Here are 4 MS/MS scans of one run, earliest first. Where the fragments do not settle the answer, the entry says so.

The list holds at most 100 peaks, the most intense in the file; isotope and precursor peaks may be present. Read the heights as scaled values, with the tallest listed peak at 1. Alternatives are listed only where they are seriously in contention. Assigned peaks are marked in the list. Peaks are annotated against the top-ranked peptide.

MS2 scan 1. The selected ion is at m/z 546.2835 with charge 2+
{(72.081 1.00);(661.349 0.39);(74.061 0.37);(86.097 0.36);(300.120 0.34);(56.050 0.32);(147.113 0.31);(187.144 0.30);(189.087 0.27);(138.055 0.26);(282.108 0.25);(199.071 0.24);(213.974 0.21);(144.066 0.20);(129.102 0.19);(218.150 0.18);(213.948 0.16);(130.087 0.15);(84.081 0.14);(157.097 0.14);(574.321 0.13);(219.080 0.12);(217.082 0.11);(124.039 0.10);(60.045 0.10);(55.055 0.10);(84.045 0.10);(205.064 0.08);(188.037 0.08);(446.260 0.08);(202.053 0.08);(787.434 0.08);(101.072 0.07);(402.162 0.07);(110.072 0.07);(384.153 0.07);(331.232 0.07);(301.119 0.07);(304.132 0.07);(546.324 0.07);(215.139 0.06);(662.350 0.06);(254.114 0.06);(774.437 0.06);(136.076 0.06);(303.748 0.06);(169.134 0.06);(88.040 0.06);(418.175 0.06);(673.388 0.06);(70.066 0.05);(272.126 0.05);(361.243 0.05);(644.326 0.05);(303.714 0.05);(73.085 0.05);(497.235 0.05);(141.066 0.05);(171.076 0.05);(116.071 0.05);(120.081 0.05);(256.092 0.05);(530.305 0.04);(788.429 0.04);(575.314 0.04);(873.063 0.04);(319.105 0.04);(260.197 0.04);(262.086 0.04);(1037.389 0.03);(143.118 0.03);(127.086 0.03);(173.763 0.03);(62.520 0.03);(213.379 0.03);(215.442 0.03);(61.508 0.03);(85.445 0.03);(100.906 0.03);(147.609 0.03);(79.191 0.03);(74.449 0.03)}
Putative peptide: not identified

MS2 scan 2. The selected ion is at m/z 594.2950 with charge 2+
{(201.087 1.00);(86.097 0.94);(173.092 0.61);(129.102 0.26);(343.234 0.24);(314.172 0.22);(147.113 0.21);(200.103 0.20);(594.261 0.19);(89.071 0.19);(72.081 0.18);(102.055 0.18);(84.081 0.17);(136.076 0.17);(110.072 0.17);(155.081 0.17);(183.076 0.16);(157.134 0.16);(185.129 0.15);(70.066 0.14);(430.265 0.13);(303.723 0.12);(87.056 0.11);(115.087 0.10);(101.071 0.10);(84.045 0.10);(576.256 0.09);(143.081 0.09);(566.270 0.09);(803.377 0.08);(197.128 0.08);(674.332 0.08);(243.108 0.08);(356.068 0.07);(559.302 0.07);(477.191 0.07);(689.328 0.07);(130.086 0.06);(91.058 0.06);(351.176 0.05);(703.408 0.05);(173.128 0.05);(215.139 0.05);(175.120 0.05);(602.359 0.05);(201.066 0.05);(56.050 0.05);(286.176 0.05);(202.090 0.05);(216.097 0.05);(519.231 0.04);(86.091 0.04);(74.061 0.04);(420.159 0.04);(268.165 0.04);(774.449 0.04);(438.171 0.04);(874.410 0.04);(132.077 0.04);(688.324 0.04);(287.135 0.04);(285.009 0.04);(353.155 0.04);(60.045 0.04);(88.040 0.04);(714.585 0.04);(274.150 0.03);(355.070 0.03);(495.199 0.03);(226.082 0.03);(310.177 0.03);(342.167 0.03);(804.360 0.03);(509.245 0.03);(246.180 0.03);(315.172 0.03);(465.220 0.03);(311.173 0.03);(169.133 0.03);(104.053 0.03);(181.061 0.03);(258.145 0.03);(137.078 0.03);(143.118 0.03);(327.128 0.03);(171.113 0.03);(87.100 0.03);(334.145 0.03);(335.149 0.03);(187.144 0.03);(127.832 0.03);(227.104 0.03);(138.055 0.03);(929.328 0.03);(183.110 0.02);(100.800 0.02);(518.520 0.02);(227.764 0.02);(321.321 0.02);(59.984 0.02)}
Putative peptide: no peptide assigned

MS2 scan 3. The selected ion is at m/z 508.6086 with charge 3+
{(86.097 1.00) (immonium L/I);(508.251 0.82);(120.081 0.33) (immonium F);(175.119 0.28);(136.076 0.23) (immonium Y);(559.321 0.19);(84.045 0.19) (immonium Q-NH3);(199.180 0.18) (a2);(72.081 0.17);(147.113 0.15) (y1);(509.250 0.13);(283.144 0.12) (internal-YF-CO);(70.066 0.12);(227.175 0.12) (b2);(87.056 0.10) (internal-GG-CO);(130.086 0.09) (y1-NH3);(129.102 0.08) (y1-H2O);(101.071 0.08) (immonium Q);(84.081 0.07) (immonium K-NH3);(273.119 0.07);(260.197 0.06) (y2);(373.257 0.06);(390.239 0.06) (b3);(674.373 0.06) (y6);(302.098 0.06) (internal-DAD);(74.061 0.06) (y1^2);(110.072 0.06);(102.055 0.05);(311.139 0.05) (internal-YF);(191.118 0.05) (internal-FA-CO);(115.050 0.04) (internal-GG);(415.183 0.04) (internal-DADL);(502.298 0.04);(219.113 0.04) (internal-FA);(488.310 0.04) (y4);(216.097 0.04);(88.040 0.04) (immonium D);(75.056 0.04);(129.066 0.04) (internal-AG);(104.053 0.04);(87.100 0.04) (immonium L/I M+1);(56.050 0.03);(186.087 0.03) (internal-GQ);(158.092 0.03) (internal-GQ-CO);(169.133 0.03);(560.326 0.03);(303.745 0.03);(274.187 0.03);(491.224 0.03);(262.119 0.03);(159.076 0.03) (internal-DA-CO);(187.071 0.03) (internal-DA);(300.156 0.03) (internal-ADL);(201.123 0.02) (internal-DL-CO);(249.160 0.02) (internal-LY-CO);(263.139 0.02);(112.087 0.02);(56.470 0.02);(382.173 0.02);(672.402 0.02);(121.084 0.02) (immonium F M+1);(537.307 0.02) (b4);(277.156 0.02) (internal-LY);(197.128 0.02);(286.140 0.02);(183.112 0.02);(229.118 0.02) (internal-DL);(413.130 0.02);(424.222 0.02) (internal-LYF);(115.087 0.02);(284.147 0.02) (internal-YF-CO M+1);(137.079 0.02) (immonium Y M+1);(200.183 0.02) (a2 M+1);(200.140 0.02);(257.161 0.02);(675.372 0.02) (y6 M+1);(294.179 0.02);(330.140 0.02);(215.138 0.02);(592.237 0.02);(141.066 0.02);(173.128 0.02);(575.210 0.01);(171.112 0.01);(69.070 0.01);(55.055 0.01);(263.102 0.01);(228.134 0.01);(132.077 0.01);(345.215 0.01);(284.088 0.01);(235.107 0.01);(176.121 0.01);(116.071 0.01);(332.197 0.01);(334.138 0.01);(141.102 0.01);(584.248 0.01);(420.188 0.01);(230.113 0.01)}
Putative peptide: LLYFAGGQDADLIK
Estimated confidence: highly likely, 85%
Matched intensity: 57%
Bond coverage: 7 of 13
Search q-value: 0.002
Likely co-fragmented peptide: TNNFDFNLGEVVR (3+), giving y1 = 175.119, b2 = 216.097, y2 = 274.187, b3 = 330.140, y3 = 373.257, y4 = 502.298, y5 = 559.321, b5 = 592.237, y6 = 672.402

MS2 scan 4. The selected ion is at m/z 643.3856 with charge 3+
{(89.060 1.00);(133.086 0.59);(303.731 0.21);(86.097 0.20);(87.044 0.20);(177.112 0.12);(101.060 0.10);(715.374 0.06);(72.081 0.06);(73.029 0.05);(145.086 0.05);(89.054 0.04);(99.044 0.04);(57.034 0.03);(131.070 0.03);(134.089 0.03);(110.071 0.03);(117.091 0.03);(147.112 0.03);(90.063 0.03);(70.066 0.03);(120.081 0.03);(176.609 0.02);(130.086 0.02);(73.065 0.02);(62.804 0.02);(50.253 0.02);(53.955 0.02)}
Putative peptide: unassigned

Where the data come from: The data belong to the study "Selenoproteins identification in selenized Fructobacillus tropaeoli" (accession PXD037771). The biological material was derived from Fructobacillus tropaeoli. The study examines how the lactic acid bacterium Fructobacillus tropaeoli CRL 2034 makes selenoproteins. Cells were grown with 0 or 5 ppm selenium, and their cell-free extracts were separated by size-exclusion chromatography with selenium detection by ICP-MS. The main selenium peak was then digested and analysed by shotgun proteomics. Enzymatic digestion was performed using trypsin. Fragment spectra were generated by HCD and measured on Q Exactive HF.